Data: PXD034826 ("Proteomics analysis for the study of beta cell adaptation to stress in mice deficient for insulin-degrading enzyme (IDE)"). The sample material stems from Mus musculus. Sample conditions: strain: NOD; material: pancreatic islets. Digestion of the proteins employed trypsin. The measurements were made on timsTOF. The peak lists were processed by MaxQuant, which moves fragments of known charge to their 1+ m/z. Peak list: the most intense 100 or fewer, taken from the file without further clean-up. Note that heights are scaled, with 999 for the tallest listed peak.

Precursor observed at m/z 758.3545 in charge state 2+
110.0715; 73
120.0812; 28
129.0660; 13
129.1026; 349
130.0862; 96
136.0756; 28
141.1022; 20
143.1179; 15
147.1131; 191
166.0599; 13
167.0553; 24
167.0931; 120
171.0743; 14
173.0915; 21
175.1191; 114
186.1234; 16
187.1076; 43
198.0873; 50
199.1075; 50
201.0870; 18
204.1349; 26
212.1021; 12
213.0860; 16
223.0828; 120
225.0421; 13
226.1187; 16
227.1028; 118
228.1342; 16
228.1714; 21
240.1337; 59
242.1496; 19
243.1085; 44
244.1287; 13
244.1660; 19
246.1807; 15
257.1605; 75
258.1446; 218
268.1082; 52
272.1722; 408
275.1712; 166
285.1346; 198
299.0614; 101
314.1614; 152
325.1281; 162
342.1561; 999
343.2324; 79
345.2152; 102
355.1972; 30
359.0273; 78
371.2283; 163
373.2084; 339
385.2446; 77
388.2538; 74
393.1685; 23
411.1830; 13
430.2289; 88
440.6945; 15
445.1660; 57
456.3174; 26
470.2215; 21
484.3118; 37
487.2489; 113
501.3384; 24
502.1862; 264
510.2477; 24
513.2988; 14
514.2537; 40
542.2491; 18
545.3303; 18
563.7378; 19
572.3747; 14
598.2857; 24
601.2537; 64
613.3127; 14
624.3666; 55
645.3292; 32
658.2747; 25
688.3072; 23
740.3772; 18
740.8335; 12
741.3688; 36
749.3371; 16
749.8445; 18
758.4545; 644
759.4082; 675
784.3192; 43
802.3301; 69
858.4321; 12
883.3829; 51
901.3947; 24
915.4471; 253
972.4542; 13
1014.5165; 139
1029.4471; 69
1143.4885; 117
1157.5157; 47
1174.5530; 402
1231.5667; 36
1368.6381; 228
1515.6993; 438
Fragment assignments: y1 +K (147.11), y3 +PE (373.21), y4 +N (487.25), y8 (858.43), y9 +G (915.45), y10 +V (1014.52), y11 +C(cam) (1174.55), y12 +H(cam) (1368.64), b2 +FH(cam) (342.16), b3 +C(cam) (502.19), b4 +V (601.25), b5 +G (658.27), b7 +GS (802.33), b8 +V (901.39), b9 +Q (1029.45), b10 +N (1143.49), y1-H2O (129.10), y1-NH3 (130.09), y2-H2O (258.14), y3-H2O (355.20), y4-NH3 (470.22), y5-NH3 (598.29), y11-NH3 (1157.52), b7-H2O (784.32), b8-H2O (883.38), b10-NH3++ (563.74), a2 (314.16), parent-H2O++ (749.34), parent-NH3++ (749.84), parent (1515.70), internal SV (187.11), internal PE-CO (199.11), internal NP (212.10), internal GSV-H2O (226.12), internal PE (227.10), internal VQ (228.13), internal QN (243.11), internal GSV (244.13), imm. H (110.07), imm. F (120.08)
Suggested sequence: FH(cam)C(cam)VGGSVQNPEK, probability 0.80; (cam)-FHC(cam)VGGSVQNPEK, probability 0.05
The peaks do not settle the modification site.
Source protein: Neuroendocrine convertase 2 (Pcsk2, P21661)
Organism: Mus musculus
Observed mass: 1514.694 Da